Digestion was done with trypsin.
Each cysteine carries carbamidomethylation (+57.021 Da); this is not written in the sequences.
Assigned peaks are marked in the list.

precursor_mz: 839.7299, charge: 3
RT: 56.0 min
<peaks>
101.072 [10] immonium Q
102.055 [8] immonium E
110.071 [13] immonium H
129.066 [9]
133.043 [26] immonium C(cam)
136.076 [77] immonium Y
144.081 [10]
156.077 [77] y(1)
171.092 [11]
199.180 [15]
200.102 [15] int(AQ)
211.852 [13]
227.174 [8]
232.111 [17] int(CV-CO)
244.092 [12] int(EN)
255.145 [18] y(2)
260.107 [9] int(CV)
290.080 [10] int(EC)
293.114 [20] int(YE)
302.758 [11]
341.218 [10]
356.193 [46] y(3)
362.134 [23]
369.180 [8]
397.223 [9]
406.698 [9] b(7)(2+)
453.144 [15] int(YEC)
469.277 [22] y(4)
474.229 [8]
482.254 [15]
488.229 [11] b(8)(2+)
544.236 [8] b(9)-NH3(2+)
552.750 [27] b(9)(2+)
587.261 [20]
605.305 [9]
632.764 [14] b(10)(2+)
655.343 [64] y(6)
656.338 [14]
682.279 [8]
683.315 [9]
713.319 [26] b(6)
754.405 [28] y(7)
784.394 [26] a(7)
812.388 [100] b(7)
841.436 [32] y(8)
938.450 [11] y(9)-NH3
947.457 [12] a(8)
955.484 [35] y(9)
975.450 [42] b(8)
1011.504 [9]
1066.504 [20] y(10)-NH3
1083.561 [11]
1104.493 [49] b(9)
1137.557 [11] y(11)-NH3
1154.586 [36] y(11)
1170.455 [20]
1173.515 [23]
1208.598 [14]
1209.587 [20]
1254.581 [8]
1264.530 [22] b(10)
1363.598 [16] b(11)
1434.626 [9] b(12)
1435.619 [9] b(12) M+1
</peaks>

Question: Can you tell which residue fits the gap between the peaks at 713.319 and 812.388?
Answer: The step is 99.069; valine (V) has residue mass 99.068 and matches it.

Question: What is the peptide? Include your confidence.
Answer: TPRDENVYECVAQNSVGEITVH
Posterior probability: 99%